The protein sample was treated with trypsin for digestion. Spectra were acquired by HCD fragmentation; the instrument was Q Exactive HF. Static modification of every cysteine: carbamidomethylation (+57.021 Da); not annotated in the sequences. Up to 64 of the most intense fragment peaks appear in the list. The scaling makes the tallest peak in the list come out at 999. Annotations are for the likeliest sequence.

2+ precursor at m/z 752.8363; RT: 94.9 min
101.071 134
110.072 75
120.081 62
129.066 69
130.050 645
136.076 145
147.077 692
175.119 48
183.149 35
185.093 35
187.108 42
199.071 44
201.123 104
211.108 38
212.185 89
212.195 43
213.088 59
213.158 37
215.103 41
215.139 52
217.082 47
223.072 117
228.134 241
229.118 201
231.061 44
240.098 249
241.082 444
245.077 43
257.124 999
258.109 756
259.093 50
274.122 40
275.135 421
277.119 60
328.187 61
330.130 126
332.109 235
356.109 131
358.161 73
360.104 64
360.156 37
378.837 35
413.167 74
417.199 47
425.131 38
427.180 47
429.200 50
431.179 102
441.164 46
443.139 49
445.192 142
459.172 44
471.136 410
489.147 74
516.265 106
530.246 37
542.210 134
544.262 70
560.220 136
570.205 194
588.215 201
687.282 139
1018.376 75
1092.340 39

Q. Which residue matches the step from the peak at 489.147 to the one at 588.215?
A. The gap equals 99.068 and corresponds to valine (V), which has a residue mass of 99.068.

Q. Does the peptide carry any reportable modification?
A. None to report.

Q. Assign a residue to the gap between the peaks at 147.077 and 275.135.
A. The spacing comes out at 128.058. That corresponds to glutamine (Q), residue mass 128.059.

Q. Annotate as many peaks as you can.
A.
147.077  y(1)
275.135  y(2)
259.093  b(2)
489.147  b(4)
588.215  b(5)
687.282  b(6)
1018.376  b(9)
129.066  y(1)-H2O
130.050  y(1)-NH3
257.124  y(2)-H2O
258.109  y(2)-NH3
241.082  b(2)-H2O
356.109  b(3)-H2O
471.136  b(4)-H2O
570.205  b(5)-H2O
560.220  a(5)
187.108  int VS
199.071  int SE-H2O
201.123  int DL-CO
213.158  int LV
215.103  int DV
217.082  int SE
228.134  int VQ
229.118  int DL
231.061  int DD
245.077  int ED
328.187  int DLV
330.130  int DDV
332.109  int SED
358.161  int EDL
360.104  int EDD
429.200  int DDVV
431.179  int VSED
445.192  int SEDL
459.172  int EDDV
101.071  imm Q

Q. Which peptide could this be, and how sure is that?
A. EEDDVVSEDLVQQ
ID confidence: firm

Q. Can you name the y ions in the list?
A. y1 and y2.